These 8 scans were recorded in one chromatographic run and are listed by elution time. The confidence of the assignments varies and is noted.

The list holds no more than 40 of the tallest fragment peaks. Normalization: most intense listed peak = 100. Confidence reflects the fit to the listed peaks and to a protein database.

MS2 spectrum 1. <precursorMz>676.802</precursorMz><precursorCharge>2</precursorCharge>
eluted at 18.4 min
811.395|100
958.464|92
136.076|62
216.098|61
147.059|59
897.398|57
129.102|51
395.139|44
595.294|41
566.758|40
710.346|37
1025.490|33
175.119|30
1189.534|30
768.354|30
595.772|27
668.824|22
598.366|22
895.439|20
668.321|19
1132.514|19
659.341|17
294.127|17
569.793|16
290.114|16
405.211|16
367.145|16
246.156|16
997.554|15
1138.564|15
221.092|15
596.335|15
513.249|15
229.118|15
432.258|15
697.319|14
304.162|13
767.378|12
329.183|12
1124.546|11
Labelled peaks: 175.119 (y1+ +R), 304.162 (y2+ +E), 432.258 (y3+ +K), 710.346 (y5+ +DY), 811.395 (y6+ +T), 958.464 (y7+ +F), 1132.514 (y8+ +C[+71.0371]), 566.758 (y8++), 1189.534 (y9+ +G), 221.092 (b2+ +YG), 395.139 (b3+ +C[+71.0371]), 367.145 (a3+), 136.076 (Y immonium)
First choice: YGC[+71.0371]FTDYKER
Confidence in the match: probable, 90%

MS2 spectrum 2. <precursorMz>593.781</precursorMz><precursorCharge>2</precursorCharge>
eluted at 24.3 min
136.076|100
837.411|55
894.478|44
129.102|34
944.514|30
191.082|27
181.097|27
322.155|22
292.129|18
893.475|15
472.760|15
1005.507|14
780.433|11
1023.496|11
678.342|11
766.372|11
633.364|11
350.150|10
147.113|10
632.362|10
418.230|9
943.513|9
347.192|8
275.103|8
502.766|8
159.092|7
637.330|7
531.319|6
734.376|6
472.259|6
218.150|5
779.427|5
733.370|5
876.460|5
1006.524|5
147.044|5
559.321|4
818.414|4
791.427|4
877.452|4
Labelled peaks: 147.113 (y1+ +K), 637.330 (y5+), 766.372 (y6+ +E), 837.411 (y7+ +A), 1023.496 (y8+ +W), 350.150 (b2+ +YW), 129.102 (y1-H2O+), 322.155 (a2+), 136.076 (Y immonium), 159.092 (W immonium)
First choice: YWAENQTFK
Confidence in the match: secure, 99%
Bond coverage: 5 of 8
Probable co-eluting peptide: YQNFTLAAEK (2+), giving 292.129 (b2+), 347.192 (y3+), 418.230 (y4+), 632.362 (y6+), 779.427 (y7+), 893.475 (y8+)

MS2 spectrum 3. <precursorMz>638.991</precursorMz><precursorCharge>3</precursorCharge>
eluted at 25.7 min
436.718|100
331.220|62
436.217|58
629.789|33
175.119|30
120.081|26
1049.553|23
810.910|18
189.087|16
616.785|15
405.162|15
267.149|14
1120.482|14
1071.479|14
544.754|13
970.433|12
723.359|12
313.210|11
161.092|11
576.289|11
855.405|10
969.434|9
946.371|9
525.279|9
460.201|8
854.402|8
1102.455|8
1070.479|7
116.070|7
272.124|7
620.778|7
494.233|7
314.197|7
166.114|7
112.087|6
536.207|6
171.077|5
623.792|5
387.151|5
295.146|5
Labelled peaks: 175.119 (y1+ +R), 1049.553 (y9+), 525.279 (y9++), 810.910 (y15++), 295.146 (b2+ +FF), 267.149 (a2+), 112.087 (R-NH3 immonium), 120.081 (F immonium)
First choice: FFSGENLAPGGKEFMKR
Confidence in the match: uncertain, 60%
Runners-up: another sequence or form (uncertain, 40%)

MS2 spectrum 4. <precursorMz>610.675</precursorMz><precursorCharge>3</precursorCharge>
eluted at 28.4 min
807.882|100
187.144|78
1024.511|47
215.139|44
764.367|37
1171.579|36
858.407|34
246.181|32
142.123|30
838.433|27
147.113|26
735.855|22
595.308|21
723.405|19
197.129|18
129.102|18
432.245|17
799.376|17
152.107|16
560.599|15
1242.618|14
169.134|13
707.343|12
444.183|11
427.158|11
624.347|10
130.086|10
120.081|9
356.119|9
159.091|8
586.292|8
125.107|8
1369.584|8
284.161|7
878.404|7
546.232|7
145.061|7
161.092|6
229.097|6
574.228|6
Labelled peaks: 147.113 (y1+ +K), 624.347 (y12++), 129.102 (y1-H2O+), 130.086 (y1-NH3+)
First choice: GLPMLAPVAQQQGAHLAK
Confidence in the match: uncertain, 60%
Runners-up: another sequence or form (uncertain, 40%)

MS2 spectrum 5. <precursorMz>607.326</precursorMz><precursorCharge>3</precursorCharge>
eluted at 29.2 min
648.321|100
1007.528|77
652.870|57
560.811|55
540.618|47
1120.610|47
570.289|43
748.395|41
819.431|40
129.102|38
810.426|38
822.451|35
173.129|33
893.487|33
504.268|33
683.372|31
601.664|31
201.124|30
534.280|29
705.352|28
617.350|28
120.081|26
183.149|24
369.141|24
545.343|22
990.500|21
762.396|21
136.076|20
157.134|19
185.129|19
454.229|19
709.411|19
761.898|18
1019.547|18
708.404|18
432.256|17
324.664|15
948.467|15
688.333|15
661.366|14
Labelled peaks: 648.321 (y6+), 324.664 (y6++), 948.467 (y9+ +SNV), 129.102 (y1-H2O+)
First choice: MKILVC[+71.0371]ISNVPDTTSK
Confidence in the match: uncertain, 60%
Runners-up: another sequence or form (uncertain, 40%)

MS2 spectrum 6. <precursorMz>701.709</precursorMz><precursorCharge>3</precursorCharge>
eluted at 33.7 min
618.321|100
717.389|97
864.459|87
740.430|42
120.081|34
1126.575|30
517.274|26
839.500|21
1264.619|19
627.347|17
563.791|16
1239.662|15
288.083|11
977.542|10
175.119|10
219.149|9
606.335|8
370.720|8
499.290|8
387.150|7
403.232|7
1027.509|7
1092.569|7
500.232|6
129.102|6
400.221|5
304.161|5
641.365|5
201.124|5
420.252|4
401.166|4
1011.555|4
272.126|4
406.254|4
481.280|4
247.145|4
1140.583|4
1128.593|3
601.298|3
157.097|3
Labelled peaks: 175.119 (y1+ +R), 304.161 (y2+ +E), 403.232 (y3+ +V), 517.274 (y4+ +N), 618.321 (y5+ +T), 717.389 (y6+ +V), 864.459 (y7+ +F), 977.542 (y8+ +L), 1092.569 (y9+ +D), 1264.619 (y11+ +GD), 157.097 (b2+ +VG), 272.126 (b3+ +D), 400.221 (b4+ +K), 499.290 (b5+ +V), 627.347 (b6+ +Q), 740.430 (b7+ +L), 370.720 (b7++), 839.500 (b8+ +V), 420.252 (b8++), 1011.555 (b10+ +GD), 1126.575 (b11+ +D), 563.791 (b11++), 1239.662 (b12+ +L), 601.298 (y5-NH3+), 481.280 (b5-H2O+), 129.102 (a2+), 201.124 (int VT), 219.149 (int FV-CO), 247.145 (int FV), 288.083 (int GDD), 387.150 (int VGDD), 401.166 (int GDDL), 120.081 (F immonium)
First choice: VGDKVQLVGDDLFVTNVER
Confidence in the match: secure, 99%
Bond coverage: 16 of 18

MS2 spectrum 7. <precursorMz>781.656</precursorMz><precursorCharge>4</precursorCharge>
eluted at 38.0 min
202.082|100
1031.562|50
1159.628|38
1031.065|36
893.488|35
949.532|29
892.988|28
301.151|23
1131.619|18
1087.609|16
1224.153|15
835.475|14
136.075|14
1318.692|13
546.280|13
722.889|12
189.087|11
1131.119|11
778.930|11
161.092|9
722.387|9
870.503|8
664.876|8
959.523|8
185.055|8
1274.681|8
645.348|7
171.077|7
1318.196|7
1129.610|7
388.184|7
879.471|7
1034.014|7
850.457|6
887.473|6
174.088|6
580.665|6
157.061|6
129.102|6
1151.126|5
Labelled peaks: 546.280 (y4+), 645.348 (y5+ +V), 887.473 (y7+ +EL), 1129.610 (y9+ +NK), 664.876 (y11++ +AK), 722.387 (y12++ +D), 778.930 (y13++ +I), 835.475 (y14++ +L), 892.988 (y15++ +D), 949.532 (y16++ +I), 1031.065 (y17++ +Y), 1087.609 (y18++ +L), 1131.119 (y19++ +S), 1159.628 (y20++ +G), 1224.153 (y21++ +E), 1274.681 (y22++ +T), 1318.196 (y23++ +S), 202.082 (b2+ +SN), 301.151 (b3+ +V), 388.184 (b4+ +S), 1151.126 (y20-NH3++), 185.055 (b2-NH3+), 174.088 (a2+), 161.092 (int ST-CO), 171.077 (int ST-H2O), 189.087 (int ST), 136.075 (Y immonium), 722.889 (y12++ isotope), 893.488 (y15++ isotope), 1031.562 (y17++ isotope), 1131.619 (y19++ isotope), 1318.692 (y23++ isotope)
First choice: SNVSTSTEGSLYIDLIDAKNKELVWQGR
Confidence in the match: secure, 99%
Bond coverage: 20 of 27

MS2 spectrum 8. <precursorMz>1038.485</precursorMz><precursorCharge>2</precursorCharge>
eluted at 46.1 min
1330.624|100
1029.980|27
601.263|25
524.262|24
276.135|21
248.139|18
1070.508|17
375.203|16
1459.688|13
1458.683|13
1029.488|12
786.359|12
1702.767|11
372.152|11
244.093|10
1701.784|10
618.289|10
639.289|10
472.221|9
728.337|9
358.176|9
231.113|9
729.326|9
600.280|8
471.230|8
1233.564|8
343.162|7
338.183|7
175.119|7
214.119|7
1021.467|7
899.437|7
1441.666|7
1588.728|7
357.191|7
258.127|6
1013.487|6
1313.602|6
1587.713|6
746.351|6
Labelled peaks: 175.119 (y1+ +R), 338.183 (y2+ +Y), 524.262 (y3+ +W), 639.289 (y4+ +D), 786.359 (y5+ +F), 899.437 (y6+ +L), 1013.487 (y7+ +N), 1070.508 (y8+ +G), 1233.564 (y9+ +Y), 1330.624 (y10+ +P), 1458.683 (y11+ +Q), 1587.713 (y12+ +E), 276.135 (b2+ +QF), 375.203 (b3+ +V), 618.289 (b5+ +NE), 746.351 (b6+ +Q), 1313.602 (y10-NH3+), 1441.666 (y11-NH3+), 258.127 (b2-H2O+), 357.191 (b3-H2O+), 358.176 (b3-NH3+), 472.221 (b4-NH3+), 600.280 (b5-H2O+), 601.263 (b5-NH3+), 728.337 (b6-H2O+), 729.326 (b6-NH3+), 248.139 (a2+), 1029.488 (p-H2O++), 1029.980 (p-NH3++), 214.119 (int VN), 244.093 (int NE), 343.162 (int VNE), 372.152 (int NEQ), 1459.688 (y11+ isotope), 1588.728 (y12+ isotope)
First choice: QFVNEQPYGNLFDWYR
Confidence in the match: secure, 99%
Bond coverage: 14 of 15

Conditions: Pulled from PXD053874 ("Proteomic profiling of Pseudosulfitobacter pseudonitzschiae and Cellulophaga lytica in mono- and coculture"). The study's record names Cellulophaga lytica and Pseudosulfitobacter pseudonitzschiae. Proteins were subjected to digestion with trypsin. The instrument was Orbitrap Exploris 480, and the fragmentation method was HCD.